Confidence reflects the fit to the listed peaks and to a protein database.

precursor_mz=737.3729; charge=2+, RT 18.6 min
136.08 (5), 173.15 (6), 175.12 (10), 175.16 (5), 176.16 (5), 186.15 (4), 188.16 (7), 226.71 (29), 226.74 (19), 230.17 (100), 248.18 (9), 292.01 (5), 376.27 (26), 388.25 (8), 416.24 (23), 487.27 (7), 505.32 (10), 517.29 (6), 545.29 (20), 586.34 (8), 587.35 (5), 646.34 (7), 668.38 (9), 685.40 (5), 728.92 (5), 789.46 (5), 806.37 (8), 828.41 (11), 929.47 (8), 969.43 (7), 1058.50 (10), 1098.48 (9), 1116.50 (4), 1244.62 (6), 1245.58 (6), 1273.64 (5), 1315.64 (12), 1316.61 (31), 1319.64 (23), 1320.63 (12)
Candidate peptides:
  (+229.16)-WETC(+57.02)YEK(+229.16) (0.99)
Modifications: a TMT 6/10/11-plex tag on the N-terminus, carbamidomethylation on C4 and a TMT 6/10/11-plex tag on K7; Elemental formula: C61[13C]8H102N12[15N]2O19S; Theoretical neutral mass: 1472.7375 Da; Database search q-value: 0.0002; Precursor neutral mass: 1472.731 Da
Identified fragments: 230.17 [tag ion]; 376.27 [y1+]; 545.29 [b2+]; 828.41 [y4+]; 505.32 [y2+]; 1058.50 [y6+]; 668.38 [y3+]; 1098.48 [b6+]; 929.47 [y5+]; 806.37 [b4+]; 388.25 [a1+]; 646.34 [b3+]; 969.43 [b5+]; 517.29 [a2+]; 136.08 [immonium Y]

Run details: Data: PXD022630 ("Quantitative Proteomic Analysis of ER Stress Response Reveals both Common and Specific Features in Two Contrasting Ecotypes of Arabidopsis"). Origin (species): Arabidopsis thaliana. Sample conditions: material: whole seedlings. Digested with trypsin. Measured on Q Exactive (HCD).